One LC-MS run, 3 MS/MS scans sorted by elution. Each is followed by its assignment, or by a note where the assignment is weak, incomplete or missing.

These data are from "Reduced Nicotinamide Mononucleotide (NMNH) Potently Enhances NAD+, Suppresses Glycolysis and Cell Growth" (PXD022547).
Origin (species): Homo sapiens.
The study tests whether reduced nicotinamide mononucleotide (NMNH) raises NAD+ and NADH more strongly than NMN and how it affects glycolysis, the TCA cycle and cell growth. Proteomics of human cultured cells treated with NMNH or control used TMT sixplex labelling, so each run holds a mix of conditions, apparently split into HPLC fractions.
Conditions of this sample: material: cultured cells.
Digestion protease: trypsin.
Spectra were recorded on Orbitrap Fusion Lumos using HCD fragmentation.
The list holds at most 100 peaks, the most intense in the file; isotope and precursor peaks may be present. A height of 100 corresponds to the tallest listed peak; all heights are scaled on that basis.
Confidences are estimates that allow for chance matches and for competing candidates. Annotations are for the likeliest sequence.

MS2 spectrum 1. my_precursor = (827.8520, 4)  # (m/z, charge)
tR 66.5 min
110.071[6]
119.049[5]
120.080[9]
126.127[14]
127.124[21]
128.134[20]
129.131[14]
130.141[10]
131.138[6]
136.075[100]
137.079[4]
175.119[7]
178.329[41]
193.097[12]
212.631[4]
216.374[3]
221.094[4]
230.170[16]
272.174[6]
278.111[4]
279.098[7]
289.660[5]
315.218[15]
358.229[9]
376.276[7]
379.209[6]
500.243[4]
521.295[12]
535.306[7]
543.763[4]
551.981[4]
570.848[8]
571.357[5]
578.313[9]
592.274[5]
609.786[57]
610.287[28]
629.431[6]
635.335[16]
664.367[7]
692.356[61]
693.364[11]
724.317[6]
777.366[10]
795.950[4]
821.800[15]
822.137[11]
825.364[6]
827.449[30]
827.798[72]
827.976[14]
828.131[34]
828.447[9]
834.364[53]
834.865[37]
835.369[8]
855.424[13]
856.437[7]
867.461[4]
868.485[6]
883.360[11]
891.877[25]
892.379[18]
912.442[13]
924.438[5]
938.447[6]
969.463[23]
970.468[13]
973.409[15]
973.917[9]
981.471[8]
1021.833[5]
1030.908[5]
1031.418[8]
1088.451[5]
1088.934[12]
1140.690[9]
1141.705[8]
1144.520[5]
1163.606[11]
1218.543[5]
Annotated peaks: y1 = 175.119, y3 = 379.209, y4 = 535.306, y11^2+ = 609.786, y13^2+ = 724.317, y15^2+ = 834.364, y16^2+ = 891.877, y17^2+ = 973.409, b2 = 358.229, b3 = 521.295, b4 = 578.313, b5 = 635.335, b6 = 692.356, b7 = 855.424, b8 = 912.442, b9 = 969.463, y7-17 = 777.366, y8-17 = 924.438, y10-17 = 1144.520, y15-18^2+ = 825.364, y16-17^2+ = 883.360, YG-28 internal = 193.097, YG internal = 221.094, YN internal = 278.111, YD internal = 279.098, Imm-F = 120.080, Imm-Y = 136.075, intact tag = 230.170, tag reporter = 126.127, tag reporter = 127.124, tag reporter = 128.134, tag reporter = 129.131, tag reporter = 130.141, tag reporter = 131.138, Imm-Y isotope = 137.079, y11^2+ isotope = 610.287, b6 isotope = 693.364, y15^2+ isotope = 834.865, y15^2+ 2nd isotope = 835.369, y16^2+ isotope = 892.379, b9 isotope = 970.468, y17^2+ isotope = 973.917
Matches:
1. [TMT6plex]-GAYGGGYGGYDDYN[Deamidated]GYNDGYGFGSDRFGR picked at isotope +1 - good
PTMs: a TMT 6/10/11-plex tag on the N-terminus and deamidation on N14
Elemental formula: C144[13C]4H192N37[15N]O50
Backbone bonds with an ion: 16 of 28
Protein's organism: Homo sapiens

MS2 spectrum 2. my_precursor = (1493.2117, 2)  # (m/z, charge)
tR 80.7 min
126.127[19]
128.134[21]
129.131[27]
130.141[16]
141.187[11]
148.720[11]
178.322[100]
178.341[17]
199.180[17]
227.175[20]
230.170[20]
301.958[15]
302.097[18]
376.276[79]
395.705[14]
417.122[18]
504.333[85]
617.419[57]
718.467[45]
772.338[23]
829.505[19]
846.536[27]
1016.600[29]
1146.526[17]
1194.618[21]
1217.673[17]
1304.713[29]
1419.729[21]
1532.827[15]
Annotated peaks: y1 = 376.276, y2 = 504.333, y3 = 617.419, y4 = 718.467, y5 = 846.536, y8 = 1194.618, b2 = 227.175, b7 = 772.338, b10 = 1146.526, y5-17 = 829.505, y7-64 = 1016.600, y9-64 = 1217.673, y11-64 = 1419.729, a2 = 199.180, EDG internal = 302.097, intact tag = 230.170, tag reporter = 126.127, tag reporter = 128.134, tag reporter = 129.131, tag reporter = 130.141
Matches:
1. LLEDGEDFNLGDALDSSNSM[Oxidation]QTIQK[TMT6plex] - good
PTMs: oxidation on M20 and a TMT 6/10/11-plex tag on K25
Elemental formula: C122[13C]4H202N31[15N]O49S
Precursor error: -1.2 ppm
Backbone bonds with an ion: 9 of 24
Protein's organism: Homo sapiens

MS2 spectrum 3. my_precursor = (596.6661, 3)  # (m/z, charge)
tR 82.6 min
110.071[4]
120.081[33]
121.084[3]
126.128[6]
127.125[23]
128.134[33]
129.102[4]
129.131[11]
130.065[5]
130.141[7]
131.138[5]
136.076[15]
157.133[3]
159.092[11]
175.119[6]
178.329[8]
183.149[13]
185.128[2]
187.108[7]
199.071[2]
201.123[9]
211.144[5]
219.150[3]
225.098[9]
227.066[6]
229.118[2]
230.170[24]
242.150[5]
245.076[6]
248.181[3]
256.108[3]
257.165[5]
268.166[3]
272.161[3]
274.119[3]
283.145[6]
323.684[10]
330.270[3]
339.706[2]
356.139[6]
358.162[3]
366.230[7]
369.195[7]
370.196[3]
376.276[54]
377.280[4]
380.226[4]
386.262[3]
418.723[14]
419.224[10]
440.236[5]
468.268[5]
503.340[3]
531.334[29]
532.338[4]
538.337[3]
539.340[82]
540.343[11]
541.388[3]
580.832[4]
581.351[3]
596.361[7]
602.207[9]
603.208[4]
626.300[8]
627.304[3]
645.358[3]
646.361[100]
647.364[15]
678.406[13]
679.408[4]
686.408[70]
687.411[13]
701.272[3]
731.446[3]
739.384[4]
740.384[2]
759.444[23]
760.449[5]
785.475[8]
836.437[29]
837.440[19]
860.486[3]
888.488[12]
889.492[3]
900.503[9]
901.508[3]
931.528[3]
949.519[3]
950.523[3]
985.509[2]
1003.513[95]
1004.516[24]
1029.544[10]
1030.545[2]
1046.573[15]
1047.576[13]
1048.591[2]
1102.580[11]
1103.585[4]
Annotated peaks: y1 = 376.276, y2 = 539.340, y3 = 686.408, y4 = 785.475, y5 = 900.503, y6 = 1029.544, b2 = 531.334, b3 = 646.361, b3^2+ = 323.684, b4 = 759.444, b4^2+ = 380.226, b5 = 888.488, b6 = 1003.513, b7 = 1102.580, b2-18^2+ = 257.165, b6-18 = 985.509, a2 = 503.340, a4 = 731.446, DI-28 internal = 201.123, ED-18 internal = 227.066, DI internal = 229.118, ED internal = 245.076, DIE internal = 358.162, Imm-F = 120.081, Imm-Y = 136.076, intact tag = 230.170, tag reporter = 126.128, tag reporter = 127.125, tag reporter = 128.134, tag reporter = 129.131, tag reporter = 130.141, tag reporter = 131.138, Imm-F isotope = 121.084, y1 isotope = 377.280, b2 isotope = 532.338, y2 isotope = 540.343, b3 isotope = 647.364, y3 isotope = 687.411, b4 isotope = 760.449, b5 isotope = 889.492, y5 isotope = 901.508, b6 isotope = 1004.516, y6 isotope = 1030.545, b7 isotope = 1103.585
Matches:
1. [TMT6plex]-TK[Lactyl]DIEDVFYK[TMT6plex] - fair